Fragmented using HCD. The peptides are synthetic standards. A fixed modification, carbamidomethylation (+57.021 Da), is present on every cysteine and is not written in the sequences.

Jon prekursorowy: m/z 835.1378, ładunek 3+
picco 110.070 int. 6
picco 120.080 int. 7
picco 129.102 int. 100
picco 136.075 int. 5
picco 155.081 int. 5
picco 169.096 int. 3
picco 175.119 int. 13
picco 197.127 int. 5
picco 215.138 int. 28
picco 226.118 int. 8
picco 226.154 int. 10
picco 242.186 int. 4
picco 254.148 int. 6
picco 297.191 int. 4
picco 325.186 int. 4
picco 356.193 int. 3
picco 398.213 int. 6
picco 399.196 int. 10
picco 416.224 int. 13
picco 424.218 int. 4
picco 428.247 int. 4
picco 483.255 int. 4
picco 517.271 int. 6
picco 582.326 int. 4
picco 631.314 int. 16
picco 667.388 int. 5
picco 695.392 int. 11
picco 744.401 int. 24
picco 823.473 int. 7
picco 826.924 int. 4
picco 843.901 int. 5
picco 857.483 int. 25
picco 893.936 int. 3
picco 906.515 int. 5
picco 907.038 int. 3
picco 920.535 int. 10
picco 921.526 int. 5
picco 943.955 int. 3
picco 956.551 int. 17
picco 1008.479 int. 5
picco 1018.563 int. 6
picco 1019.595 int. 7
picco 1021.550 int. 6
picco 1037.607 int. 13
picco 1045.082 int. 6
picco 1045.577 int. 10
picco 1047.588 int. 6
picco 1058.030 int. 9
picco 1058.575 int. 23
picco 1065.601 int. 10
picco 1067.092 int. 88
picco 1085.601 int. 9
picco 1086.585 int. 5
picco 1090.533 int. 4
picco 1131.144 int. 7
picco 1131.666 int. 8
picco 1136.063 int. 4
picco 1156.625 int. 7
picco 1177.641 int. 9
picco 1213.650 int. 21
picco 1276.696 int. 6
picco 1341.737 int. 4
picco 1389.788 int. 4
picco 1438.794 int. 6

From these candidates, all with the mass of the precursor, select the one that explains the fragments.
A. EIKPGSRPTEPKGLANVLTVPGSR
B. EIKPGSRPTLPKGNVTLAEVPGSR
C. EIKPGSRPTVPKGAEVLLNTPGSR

Choice C, EIKPGSRPTVPKGAEVLLNTPGSR.

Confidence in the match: 99%
Explained peaks: int PG at 155.081; y1+ at 175.119; int VP at 197.127; a2+ at 215.138; int KP at 226.154; int IK at 242.186; b5-H2O++ at 254.148; y4-H2O+ at 398.213; y4-NH3+ at 399.196; y4+ at 416.224; int PKGAE at 483.255; y5+ at 517.271; int PKGAEV at 582.326; y6+ at 631.314; y7+ at 744.401; y8+ at 857.483; y9+ at 956.551; y20++ at 1018.563; a10+ at 1037.607; b10-H2O+ at 1047.588; y21-NH3++ at 1058.575; b10+ at 1065.601; y21++ at 1067.092; y10+ at 1085.601; y22++ at 1131.144; y11+ at 1156.625; y12+ at 1213.650; y13+ at 1341.737; y14+ at 1438.794